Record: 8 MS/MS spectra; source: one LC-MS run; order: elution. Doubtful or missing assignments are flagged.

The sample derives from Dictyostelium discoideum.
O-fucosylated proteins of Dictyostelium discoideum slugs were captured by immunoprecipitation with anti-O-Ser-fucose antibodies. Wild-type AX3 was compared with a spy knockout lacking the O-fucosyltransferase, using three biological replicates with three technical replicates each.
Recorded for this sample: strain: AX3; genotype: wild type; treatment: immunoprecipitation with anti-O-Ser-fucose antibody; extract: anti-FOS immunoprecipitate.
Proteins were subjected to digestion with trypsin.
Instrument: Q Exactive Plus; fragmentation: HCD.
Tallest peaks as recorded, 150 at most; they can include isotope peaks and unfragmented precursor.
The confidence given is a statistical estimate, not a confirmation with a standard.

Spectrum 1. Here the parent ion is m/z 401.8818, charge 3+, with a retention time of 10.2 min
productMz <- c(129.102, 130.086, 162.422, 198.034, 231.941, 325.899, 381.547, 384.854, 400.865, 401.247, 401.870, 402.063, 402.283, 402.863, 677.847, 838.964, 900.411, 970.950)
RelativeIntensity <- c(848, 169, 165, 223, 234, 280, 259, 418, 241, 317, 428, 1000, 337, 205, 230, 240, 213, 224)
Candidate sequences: none found
Observed mass: 1202.624 Da

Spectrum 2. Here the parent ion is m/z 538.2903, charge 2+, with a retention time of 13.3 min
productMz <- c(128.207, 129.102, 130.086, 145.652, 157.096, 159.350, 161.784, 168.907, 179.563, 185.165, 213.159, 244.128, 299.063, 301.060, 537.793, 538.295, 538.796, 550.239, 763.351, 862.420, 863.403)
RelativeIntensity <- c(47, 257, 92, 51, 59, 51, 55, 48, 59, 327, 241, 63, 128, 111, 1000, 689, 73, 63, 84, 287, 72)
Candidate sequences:
#1 IVVEDKEDK as its M+1 isotope	likely
Observed mass: 1074.566 Da (M+1 peak)
Ion assignments: y6+ = 763.351 | y7+ = 862.420 | b2+ = 213.159 | y1-H2O+ = 129.102 | y1-NH3+ = 130.086 | y2-H2O+ = 244.128 | a2+ = 185.165

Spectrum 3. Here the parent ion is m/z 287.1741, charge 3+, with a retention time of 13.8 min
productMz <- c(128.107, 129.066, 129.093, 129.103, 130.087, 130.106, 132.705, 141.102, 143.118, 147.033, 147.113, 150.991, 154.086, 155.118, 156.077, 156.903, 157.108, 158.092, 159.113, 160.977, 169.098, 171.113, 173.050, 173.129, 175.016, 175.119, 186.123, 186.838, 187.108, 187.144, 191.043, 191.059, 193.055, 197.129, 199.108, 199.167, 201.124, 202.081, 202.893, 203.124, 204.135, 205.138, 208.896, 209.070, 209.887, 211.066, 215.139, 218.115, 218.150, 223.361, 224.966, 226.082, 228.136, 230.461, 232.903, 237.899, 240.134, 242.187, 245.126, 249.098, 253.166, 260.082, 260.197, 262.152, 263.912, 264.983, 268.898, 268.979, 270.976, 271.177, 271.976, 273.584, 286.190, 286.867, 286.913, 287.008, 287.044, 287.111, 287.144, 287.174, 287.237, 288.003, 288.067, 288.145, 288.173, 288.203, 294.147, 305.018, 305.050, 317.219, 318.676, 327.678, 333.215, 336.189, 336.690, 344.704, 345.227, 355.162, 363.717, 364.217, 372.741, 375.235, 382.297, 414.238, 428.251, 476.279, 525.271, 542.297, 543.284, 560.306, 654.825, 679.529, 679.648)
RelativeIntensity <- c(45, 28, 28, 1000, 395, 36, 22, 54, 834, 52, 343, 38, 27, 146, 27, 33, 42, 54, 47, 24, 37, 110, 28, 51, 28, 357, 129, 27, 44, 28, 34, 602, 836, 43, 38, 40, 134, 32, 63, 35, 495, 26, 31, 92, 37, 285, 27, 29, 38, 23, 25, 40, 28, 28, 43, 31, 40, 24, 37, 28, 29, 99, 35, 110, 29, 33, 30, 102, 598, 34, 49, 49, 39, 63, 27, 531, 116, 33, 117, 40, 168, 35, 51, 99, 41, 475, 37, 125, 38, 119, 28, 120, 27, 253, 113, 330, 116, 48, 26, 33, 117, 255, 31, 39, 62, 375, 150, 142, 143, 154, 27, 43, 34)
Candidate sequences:
#1 GLKENLGK as its M+1 isotope	near certain
Chemical formula: C37H67N11O12 | Observed mass: 858.500 Da (M+1 peak)
Ion assignments: y1+ = 147.113 | y2+ = 204.135 | y3+ = 317.219 | y3++ = 159.113 | y5+ = 560.306 | y6++ = 344.704 | b2+ = 171.113 | b4+ = 428.251 | b5+ = 542.297 | y1-H2O+ = 129.103 | y1-NH3+ = 130.087 | y2-H2O+ = 186.123 | y2-NH3+ = 187.108 | y4-NH3+ = 414.238 | y6-NH3++ = 336.189 | b3-H2O++ = 141.102 | b5-NH3+ = 525.271 | a2+ = 143.118 | y1-H2O+ 13C = 130.106 | y2+ 13C = 205.138 | y6-NH3++ 13C = 336.690

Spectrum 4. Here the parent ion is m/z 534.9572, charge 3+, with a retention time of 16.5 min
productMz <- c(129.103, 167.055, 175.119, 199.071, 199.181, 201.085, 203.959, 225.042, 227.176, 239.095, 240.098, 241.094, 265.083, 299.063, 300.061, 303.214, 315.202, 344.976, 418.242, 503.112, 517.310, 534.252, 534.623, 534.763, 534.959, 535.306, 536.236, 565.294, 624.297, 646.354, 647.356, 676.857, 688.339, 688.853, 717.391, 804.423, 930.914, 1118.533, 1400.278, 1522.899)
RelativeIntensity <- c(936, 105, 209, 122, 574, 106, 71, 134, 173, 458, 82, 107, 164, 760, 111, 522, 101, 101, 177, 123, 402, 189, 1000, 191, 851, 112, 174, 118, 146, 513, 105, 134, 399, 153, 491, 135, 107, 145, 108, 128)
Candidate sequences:
#1 ILKESEANAEVDRK as its M+1 isotope	near certain
Chemical formula: C67H116N20O25 | Observed mass: 1601.850 Da (M+1 peak)
Ion assignments: y2+ = 303.214 | y3+ = 418.242 | y4+ = 517.310 | y5+ = 646.354 | y6+ = 717.391 | y11++ = 624.297 | y12++ = 688.339 | b2+ = 227.176 | y1-H2O+ = 129.103 | a2+ = 199.181 | prec+++ = 534.623 | EA internal = 201.085 | prec+++ 13C = 534.959 | y5+ 13C = 647.356

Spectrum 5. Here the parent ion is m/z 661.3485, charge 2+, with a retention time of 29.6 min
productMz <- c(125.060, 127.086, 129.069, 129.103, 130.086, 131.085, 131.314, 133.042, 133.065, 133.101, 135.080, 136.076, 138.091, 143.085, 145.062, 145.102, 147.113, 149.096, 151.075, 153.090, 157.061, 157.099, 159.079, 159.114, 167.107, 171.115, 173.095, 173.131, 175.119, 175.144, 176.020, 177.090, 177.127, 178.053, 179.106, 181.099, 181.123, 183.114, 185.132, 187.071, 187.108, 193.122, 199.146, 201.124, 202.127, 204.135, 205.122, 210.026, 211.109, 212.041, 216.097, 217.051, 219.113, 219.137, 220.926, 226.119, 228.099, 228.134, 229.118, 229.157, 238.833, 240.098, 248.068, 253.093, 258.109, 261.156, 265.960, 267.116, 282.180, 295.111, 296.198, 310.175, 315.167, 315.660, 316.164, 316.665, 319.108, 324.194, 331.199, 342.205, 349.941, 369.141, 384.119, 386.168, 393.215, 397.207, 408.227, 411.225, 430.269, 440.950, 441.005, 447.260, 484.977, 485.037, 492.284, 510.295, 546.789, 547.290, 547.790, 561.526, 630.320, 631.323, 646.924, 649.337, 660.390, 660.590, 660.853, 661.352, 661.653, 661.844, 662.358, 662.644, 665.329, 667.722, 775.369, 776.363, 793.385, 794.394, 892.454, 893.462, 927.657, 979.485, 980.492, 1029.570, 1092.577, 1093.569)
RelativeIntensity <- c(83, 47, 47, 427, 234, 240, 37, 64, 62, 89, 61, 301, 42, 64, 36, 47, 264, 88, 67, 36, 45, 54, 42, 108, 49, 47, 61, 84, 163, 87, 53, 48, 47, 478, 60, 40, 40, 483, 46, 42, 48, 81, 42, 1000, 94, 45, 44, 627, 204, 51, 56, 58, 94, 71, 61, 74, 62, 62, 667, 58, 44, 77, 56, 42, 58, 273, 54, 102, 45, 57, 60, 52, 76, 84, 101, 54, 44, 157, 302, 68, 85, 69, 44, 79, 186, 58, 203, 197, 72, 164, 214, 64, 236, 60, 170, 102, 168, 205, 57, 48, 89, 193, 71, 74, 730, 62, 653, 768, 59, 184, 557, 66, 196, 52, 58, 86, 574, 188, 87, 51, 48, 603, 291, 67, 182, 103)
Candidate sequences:
#1 EVISVQEQFNK as its M+1 isotope	very likely
Chemical formula: C58H93N15O20 | Observed mass: 1320.682 Da (M+1 peak)
Ion assignments: y1+ = 147.113 | y2+ = 261.156 | y3+ = 408.227 | y5+ = 665.329 | y6+ = 793.385 | y7+ = 892.454 | y8+ = 979.485 | y9+ = 1092.577 | y9++ = 546.789 | b2+ = 229.118 | b3+ = 342.205 | y1-H2O+ = 129.103 | y1-NH3+ = 130.086 | y6-H2O+ = 775.369 | y6-NH3+ = 776.363 | b2-H2O+ = 211.109 | b3-H2O+ = 324.194 | b4-H2O+ = 411.225 | b5-H2O+ = 510.295 | a2+ = 201.124 | SVQ internal = 315.167 | QEQ internal = 386.168 | a2+ 13C = 202.127 | y9++ 13C = 547.290 | y9++ 13C2 = 547.790 | y6+ 13C = 794.394 | y7+ 13C = 893.462 | y8+ 13C = 980.492

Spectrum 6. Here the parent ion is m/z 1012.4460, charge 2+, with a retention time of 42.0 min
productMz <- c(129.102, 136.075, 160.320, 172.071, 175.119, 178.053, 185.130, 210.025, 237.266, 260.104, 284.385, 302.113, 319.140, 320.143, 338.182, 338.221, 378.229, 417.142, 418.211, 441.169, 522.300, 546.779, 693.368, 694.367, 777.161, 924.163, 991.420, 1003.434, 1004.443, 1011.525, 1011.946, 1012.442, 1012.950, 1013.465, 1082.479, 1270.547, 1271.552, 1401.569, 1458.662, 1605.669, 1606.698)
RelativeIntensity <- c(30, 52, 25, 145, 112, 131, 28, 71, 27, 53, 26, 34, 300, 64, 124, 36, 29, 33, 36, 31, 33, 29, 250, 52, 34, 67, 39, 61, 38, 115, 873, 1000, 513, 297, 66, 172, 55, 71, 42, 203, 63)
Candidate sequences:
#1 NGFVGFMSTNC(+57.02)DGGGAIYR as its M+1 isotope	near certain
Chemical formula: C86H127N25O28S2 | Observed mass: 2022.877 Da (M+1 peak)
Ion assignments: y1+ = 175.119 | y2+ = 338.182 | y4+ = 522.300 | y7+ = 693.368 | y10+ = 1082.479 | y12+ = 1270.547 | y13+ = 1401.569 | y15+ = 1605.669 | b2+ = 172.071 | b3+ = 319.140 | b4+ = 418.211 | b3-NH3+ = 302.113 | prec-NH3++ = 1003.434 | prec++ = 1011.946 | AI internal = 185.130 | immonium Y = 136.075 | b3+ 13C = 320.143 | y7+ 13C = 694.367 | prec++ 13C = 1012.442 | prec++ 13C2 = 1012.950 | y12+ 13C = 1271.552

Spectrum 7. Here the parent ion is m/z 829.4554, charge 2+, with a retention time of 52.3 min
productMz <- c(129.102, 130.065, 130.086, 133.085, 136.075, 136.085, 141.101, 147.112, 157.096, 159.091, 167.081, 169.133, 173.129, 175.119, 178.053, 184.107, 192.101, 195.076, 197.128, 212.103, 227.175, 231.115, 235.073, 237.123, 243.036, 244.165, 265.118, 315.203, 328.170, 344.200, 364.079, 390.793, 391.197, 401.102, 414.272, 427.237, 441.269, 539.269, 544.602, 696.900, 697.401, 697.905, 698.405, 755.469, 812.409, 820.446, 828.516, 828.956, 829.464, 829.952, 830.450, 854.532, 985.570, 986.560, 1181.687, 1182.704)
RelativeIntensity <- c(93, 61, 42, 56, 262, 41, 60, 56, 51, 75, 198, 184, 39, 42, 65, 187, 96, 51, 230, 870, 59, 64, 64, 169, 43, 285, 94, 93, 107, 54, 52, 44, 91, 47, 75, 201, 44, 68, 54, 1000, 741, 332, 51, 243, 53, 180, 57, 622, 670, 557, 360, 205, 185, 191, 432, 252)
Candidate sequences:
#1 YTPNPVMVIIDVAPK as its M+1 isotope	near certain
Chemical formula: C77H125N17O21S | Observed mass: 1656.896 Da (M+1 peak)
Ion assignments: y1+ = 147.112 | y2+ = 244.165 | y3+ = 315.203 | y4+ = 414.272 | y7+ = 755.469 | y8+ = 854.532 | y9+ = 985.570 | y11+ = 1181.687 | y13++ = 696.900 | b2+ = 265.118 | y1-H2O+ = 129.102 | y1-NH3+ = 130.086 | a2+ = 237.123 | prec-NH3++ = 820.446 | prec++ = 828.956 | PV-CO internal = 169.133 | PN-CO internal = 184.107 | PV internal = 197.128 | PN internal = 212.103 | II internal = 227.175 | VM internal = 231.115 | PVM internal = 328.170 | MVI internal = 344.200 | PVMV internal = 427.237 | VIID internal = 441.269 | immonium Y = 136.075 | y13++ 13C = 697.401 | y13++ 13C2 = 697.905 | y13++ 13C3 = 698.405 | prec++ 13C = 829.464

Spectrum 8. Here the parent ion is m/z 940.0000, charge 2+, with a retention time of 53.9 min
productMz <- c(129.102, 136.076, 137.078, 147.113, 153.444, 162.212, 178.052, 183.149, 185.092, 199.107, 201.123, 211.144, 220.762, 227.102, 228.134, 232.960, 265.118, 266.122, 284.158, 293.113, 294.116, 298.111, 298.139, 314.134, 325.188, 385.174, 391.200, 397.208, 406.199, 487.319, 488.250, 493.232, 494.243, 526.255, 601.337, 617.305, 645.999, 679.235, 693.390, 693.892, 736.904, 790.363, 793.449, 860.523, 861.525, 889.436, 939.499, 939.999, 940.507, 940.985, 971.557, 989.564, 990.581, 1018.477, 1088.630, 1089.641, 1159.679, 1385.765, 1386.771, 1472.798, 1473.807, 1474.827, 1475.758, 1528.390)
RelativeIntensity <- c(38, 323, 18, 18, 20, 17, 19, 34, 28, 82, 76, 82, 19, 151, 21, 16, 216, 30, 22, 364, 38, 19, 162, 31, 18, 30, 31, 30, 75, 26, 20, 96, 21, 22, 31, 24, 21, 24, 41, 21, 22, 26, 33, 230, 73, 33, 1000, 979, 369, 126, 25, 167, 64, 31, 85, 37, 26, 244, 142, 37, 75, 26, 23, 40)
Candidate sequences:
#1 YEISPEAVEPLYNLLK as its M+1 isotope	near certain
Chemical formula: C88H136N18O27 | Observed mass: 1877.985 Da (M+1 peak)
Ion assignments: y1+ = 147.113 | y4+ = 487.319 | y7+ = 860.523 | y8+ = 989.564 | y9+ = 1088.630 | y10+ = 1159.679 | y12+ = 1385.765 | y12++ = 693.390 | y13+ = 1472.798 | y13++ = 736.904 | y14++ = 793.449 | b2+ = 293.113 | b3+ = 406.199 | b4+ = 493.232 | b7+ = 790.363 | b8+ = 889.436 | b9+ = 1018.477 | y1-H2O+ = 129.102 | y8-H2O+ = 971.557 | a2+ = 265.118 | prec++ = 939.499 | PL-CO internal = 183.149 | SP internal = 185.092 | PE-CO internal = 199.107 | IS internal = 201.123 | PL internal = 211.144 | PE internal = 227.102 | NL internal = 228.134 | PEA internal = 298.139 | SPE internal = 314.134 | SPEA internal = 385.174 | LYN internal = 391.200 | PEAV internal = 397.208 | PLYN internal = 488.250 | PEAVE internal = 526.255 | PLYNL internal = 601.337 | immonium Y = 136.076 | immonium Y 13C = 137.078 | a2+ 13C = 266.122 | b2+ 13C = 294.116 | y12++ 13C = 693.892 | y7+ 13C = 861.525 | prec++ 13C = 939.999 | prec++ 13C2 = 940.507 | y9+ 13C = 1089.641 | y12+ 13C = 1386.771 | y13+ 13C = 1473.807